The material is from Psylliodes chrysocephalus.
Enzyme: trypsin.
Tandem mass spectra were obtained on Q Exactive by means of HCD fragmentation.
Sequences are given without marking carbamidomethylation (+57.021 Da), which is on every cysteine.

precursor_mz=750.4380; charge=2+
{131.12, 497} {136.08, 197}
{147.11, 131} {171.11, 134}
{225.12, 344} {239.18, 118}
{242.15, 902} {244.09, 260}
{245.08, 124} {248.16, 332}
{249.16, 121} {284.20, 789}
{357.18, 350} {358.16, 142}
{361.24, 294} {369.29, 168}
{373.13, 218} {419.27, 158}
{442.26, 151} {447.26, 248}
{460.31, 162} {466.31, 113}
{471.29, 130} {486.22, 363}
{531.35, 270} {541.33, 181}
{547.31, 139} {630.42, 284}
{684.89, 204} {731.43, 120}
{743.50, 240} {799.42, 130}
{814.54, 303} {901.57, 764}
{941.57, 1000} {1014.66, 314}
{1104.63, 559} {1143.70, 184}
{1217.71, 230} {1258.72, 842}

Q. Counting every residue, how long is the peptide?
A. 14 residues.

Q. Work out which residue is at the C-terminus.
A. Lysine, symbol K.

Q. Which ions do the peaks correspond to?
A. 147.11 is y1 +K, 248.16 is y2 +T, 361.24 is y3 +I, 460.31 is y4 +V, 531.35 is y5 +A, 630.42 is y6 +V, 743.50 is y7 +I, 814.54 is y8 +A, 901.57 is y9 +S, 1014.66 is y10 +L, 1143.70 is y11 +E, 1258.72 is y12 +D, 242.15 is b2 +IQ, 357.18 is b3 +D, 486.22 is b4 +E, 684.89 is y13-18^2, 225.12 is b2-17, 244.09 is internal-QD, 245.08 is internal-DE, 358.16 is internal-DEL, 373.13 is internal-QDE

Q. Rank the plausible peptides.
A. IQDELSAIVAVITK
Certainty: high
Looks chimeric with: IGIIYPLAIALDTK [z=2] - 171.11 is b2, 284.20 is b3, 547.31 is y5, 731.43 is y7, 941.57 is y9, 1104.63 is y10, 1217.71 is y11